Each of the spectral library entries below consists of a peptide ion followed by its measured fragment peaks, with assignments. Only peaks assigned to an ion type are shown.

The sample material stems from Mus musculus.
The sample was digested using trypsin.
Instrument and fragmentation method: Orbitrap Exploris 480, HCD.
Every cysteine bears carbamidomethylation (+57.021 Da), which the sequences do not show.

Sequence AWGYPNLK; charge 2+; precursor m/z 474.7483
129.102	274	y1-H2O
130.086	75	y1-NH3
136.075	122	Y immonium
147.113	208	y1
159.092	178	W immonium
230.129	512	a2
258.123	278	b2
260.197	93	y2
325.187	102	internal-PNL
374.238	59	y3
430.721	205	y7-NH3²⁺
454.267	70	y4-NH3
471.293	678	y4
634.357	107	y5
691.378	999	y6
P(correct): 90%

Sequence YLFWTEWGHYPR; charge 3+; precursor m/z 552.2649
110.071	34	H immonium
120.081	297	F immonium
136.076	999	Y immonium
159.092	166	W immonium
175.119	56	y1
249.159	648	a2
272.171	148	y2
277.153	175	b2
306.160	142	internal-FW-CO
334.157	112	internal-FW
408.202	70	y6²⁺
472.724	62	y7²⁺
523.245	189	y8²⁺
572.294	75	y4
607.777	101	y9-NH3²⁺
616.286	202	y9²⁺
629.312	192	y5
680.817	38	y10-H2O²⁺
689.819	213	y10²⁺
746.361	45	y11²⁺
815.395	252	y6
944.436	215	y7
1045.487	368	y8
P(correct): 99%

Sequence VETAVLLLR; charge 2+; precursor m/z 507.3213
145.097	34	internal-TA-CO
155.081	24	internal-TA-H2O
173.092	51	internal-TA
175.119	138	y1
185.164	28	internal-VL-CO
201.124	462	a2
213.159	25	internal-VL
229.118	424	b2
272.160	38	internal-TAV
288.204	57	y2
312.156	55	b3-H2O
330.168	56	b3
383.192	76	b4-H2O
384.257	31	y3-NH3
401.205	38	b4
401.289	99	y3
498.313	33	prec-H2O²⁺
514.370	286	y4
613.440	299	y5
684.478	257	y6
785.524	999	y7
896.557	112	y8-H2O
914.565	201	y8
P(correct): 99%

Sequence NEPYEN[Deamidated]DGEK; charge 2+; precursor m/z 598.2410
129.102	336	y1-H2O
130.086	126	y1-NH3
136.076	377	Y immonium
147.113	266	y1
216.097	664	a2
226.082	237	b2-H2O
233.129	184	internal-PY-CO
244.093	300	b2
261.123	85	internal-PY
333.177	167	y3
448.207	153	y4
476.698	731	y8²⁺
563.229	291	y5
620.220	106	internal-PYEN[Deamidated]D
692.277	265	y6
855.339	423	y7
952.389	999	y8
P(correct): 99%

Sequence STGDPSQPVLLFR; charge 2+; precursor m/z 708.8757
120.081	217	F immonium
161.092	138	a2
175.119	171	y1
189.087	232	b2
228.097	75	b3-H2O
313.152	105	internal-PSQ
322.186	75	y2
343.124	84	b4-H2O
361.137	161	b4
435.273	71	y3
528.813	328	y9²⁺
548.356	73	y4
655.264	73	b7-H2O
673.281	113	b7
744.478	999	y6
872.536	98	y7
959.563	178	y8
1056.620	656	y9
1228.664	139	y11
P(correct): 99%